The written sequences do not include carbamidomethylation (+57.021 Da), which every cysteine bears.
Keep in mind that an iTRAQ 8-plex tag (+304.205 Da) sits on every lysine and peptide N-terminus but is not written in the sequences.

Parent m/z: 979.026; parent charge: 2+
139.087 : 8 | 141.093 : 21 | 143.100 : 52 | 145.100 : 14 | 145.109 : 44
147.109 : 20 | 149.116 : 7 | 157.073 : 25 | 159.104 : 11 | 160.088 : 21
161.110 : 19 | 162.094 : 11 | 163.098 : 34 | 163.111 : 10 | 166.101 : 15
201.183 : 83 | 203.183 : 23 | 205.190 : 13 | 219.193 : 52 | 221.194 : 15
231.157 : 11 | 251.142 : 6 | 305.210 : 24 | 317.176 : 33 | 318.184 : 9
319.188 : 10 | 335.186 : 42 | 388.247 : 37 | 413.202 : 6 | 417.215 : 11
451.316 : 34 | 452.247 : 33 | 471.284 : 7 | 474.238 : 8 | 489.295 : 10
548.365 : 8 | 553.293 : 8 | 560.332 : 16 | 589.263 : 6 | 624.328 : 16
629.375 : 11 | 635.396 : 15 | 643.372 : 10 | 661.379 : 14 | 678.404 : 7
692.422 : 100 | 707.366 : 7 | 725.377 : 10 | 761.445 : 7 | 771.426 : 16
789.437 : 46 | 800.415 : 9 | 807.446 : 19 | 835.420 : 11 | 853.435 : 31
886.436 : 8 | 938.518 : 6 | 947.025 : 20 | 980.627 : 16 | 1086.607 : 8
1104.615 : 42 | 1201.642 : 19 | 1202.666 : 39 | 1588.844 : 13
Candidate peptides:
#1 M(+15.99)TATQPTVDGPSK (secure)
Taxon: Microcystis aeruginosa | Precursor neutral mass: 1956.037 Da | Termini: one end was not made by the enzyme | Order not fixed by the main ion series: P6-V8, P11-S12
Labelled peaks:
- y1, 451.32
- y3, 635.40
- y4, 692.42
- y5, 807.45
- y8, 1104.62
- b1, 452.25
- b2, 553.29
- b3, 624.33
- b4, 725.38
- b5, 853.44
- y5-H2O, 789.44
- y8-H2O, 1086.61
- b2-CH4SO, 489.30
- b3-CH4SO, 560.33
- b4-CH4SO, 661.38
- b4-H2O, 707.37
- b5-H2O, 835.42
- precursor-CH4SO²⁺, 947.03
- int PTVD, 413.20
- tag ion, 305.21

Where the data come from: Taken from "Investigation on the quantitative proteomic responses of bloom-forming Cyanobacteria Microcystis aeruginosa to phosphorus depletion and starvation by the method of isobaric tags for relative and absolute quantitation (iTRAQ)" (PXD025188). Sample origin: Microcystis aeruginosa. Sample conditions: strain: FACHB-905; material: cells; medium: BG-11 with varied phosphorus; time: 7 days; mixed conditions: phosphorus 5.4 mg/L (2 replicates), 0.054 mg/L (3 replicates), 0 mg/L (3 replicates); fraction: SCX fraction 5. Proteins were cut into peptides with trypsin. Acquisition: HCD on Q Exactive HF.